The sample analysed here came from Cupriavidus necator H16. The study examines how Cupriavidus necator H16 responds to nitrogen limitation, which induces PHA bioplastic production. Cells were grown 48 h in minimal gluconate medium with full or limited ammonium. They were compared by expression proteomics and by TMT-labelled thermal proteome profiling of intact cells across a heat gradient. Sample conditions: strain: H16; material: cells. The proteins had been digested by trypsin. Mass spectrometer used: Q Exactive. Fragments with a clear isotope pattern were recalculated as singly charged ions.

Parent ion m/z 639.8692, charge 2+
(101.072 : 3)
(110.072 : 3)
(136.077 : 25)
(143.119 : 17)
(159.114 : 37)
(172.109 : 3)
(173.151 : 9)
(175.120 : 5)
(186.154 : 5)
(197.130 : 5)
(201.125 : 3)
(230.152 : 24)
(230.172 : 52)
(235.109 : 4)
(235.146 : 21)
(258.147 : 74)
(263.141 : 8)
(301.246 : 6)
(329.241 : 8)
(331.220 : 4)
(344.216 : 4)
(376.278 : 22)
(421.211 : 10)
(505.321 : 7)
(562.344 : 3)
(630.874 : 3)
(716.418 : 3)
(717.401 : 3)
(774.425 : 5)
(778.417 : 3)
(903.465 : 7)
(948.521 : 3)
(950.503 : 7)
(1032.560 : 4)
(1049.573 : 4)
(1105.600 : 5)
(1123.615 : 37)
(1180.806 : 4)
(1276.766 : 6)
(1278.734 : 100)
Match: (tmt)-TGETVADK(tmt)
Chance of being right: 0.90
Modified residues: a TMT 6/10/11-plex tag on the N-terminus and a TMT 6/10/11-plex tag on K8 | Precursor error: +0.4 ppm | Share of listed intensity explained: 36% | Bonds covered: 3 of 7 | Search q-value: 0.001 | Precursor neutral mass: 1277.724 Da | Stretches of unproven order: G2-V5, A6-D7
Peaks accounted for:
| m/z | ion |
|---|---|
| 230.172 | tag ion |
| 331.220 | b1 |
| 376.278 | y1 |
| 562.344 | y3 |
| 630.874 | precursor-H2O 2+ |
| 717.401 | b5 |
| 903.465 | b7 |
| 948.521 | y7 |
| 1278.734 | precursor |